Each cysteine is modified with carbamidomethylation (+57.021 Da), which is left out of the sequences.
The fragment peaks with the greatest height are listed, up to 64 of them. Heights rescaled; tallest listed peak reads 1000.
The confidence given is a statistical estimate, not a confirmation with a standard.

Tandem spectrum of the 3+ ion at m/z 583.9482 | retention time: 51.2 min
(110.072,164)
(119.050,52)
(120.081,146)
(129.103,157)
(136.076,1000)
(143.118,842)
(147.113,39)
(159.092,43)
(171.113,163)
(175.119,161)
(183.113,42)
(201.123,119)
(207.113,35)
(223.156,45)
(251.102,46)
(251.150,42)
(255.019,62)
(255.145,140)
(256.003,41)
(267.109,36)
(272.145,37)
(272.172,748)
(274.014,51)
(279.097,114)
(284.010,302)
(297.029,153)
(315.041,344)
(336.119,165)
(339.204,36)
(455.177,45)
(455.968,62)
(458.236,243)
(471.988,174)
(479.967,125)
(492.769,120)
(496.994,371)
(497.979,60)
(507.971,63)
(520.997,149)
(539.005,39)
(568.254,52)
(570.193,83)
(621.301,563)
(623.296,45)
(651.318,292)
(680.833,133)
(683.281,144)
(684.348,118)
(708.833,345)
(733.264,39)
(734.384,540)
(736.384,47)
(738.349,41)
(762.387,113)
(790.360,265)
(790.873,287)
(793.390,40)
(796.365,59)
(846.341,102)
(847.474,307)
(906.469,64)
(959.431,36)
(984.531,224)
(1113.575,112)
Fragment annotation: immonium Y = 136.08, a2 = 143.12, y2 = 272.17, y5 = 621.30, y6 = 734.38, y12²⁺ = 708.83, y7 = 847.47, y11²⁺ = 651.32, y13²⁺ = 790.36, y4 = 458.24, y8 = 984.53, int(YDG) = 336.12, immonium H = 110.07, b2 = 171.11, y1 = 175.12, y2-NH3 = 255.15, y8²⁺ = 492.77, int(YD) = 279.10, y9 = 1113.58, int(YD-CO) = 251.10, int(HL-CO) = 223.16, int(HL) = 251.15, int(EH) = 267.11
What it could be:
1. GLYDGMEHLIYGEPR (0.99)
Chemical formula: C78H116N20O24S; Theoretical neutral mass: 1748.8192 Da; Precursor error: +2.0 ppm; Bond coverage: 11 of 14; Protein match: Melanoma-associated antigen 10 (MAGEA10, P43363); Protein positions: 254-268

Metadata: Material from Homo sapiens was analysed. The technique used to fragment the peptides was HCD.